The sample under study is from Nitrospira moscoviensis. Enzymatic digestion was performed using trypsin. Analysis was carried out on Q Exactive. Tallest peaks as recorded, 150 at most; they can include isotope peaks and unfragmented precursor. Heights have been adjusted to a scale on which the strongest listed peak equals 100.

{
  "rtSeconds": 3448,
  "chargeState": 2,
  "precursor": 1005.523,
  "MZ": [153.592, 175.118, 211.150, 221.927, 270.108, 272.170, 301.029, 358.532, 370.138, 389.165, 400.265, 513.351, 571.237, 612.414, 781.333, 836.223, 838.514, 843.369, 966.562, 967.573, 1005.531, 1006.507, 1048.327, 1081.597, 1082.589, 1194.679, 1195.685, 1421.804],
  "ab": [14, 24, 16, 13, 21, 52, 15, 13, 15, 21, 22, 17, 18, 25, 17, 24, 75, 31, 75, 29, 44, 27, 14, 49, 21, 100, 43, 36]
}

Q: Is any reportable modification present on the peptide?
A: None to report.

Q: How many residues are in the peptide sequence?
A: It has 18 residues.

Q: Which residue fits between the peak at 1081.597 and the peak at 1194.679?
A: The distance between the peaks is 113.082, which fits the residue mass of leucine or isoleucine (L/I), 113.084.

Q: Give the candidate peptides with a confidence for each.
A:
- ATDTAENIIDQPEVLKPR (99%)

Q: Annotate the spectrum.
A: y1 at 175.118 | b3-H2O at 270.108 | y2 at 272.170 | b4 at 389.165 | y3 at 400.265 | y4 at 513.351 | b6-H2O at 571.237 | y5 at 612.414 | y7 at 838.514 | y8 at 966.562 | y8 isotope at 967.573 | precursor(2+) at 1005.531 | y9 at 1081.597 | y10 at 1194.679 | y10 isotope at 1195.685 | y12 at 1421.804

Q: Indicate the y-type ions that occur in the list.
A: y1, y2, y3, y4, y5, y7, y8, y9, y10 and y12.

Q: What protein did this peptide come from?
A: Ferredoxin (NITMOv2_0694, A0A0K2G870), residues 2 to 19.

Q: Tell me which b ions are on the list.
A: b4.